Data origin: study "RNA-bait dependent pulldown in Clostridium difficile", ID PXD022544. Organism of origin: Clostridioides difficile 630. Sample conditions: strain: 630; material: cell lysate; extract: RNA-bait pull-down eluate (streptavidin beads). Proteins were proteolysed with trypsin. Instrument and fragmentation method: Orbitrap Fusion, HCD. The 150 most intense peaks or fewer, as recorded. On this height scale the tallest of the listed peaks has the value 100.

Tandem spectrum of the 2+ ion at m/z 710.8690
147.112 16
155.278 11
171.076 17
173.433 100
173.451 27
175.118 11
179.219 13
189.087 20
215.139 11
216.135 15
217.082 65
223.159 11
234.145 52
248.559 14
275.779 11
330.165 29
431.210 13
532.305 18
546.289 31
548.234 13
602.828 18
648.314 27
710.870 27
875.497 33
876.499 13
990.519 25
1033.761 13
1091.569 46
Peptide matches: {"TDITDSQKNALSK": "99%"}
Mods: none
Calculated monoisotopic mass: 1419.7205 Da
Mass error: +2.0 ppm
Intensity explained: 62%
Backbone bonds with an ion: 7 of 12
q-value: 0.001
Protein: Cell wall binding protein cwp2 (cwp2, Q183M5)
Position in protein: 582-594
Neutral mass: 1419.723 Da
Residues the ladder does not order: T1-D2, S6-K8, N9-L11
Matched peaks:
  147.112 y_1
  189.087 a_2
  215.139 internal IT
  216.135 y_2-H2O
  217.082 b_2
  234.145 y_2
  330.165 b_3
  431.210 b_4
  532.305 y_5
  546.289 y_10++
  602.828 y_11++
  710.870 prec++
  875.497 y_8
  876.499 y_8 M+1
  990.519 y_9
  1091.569 y_10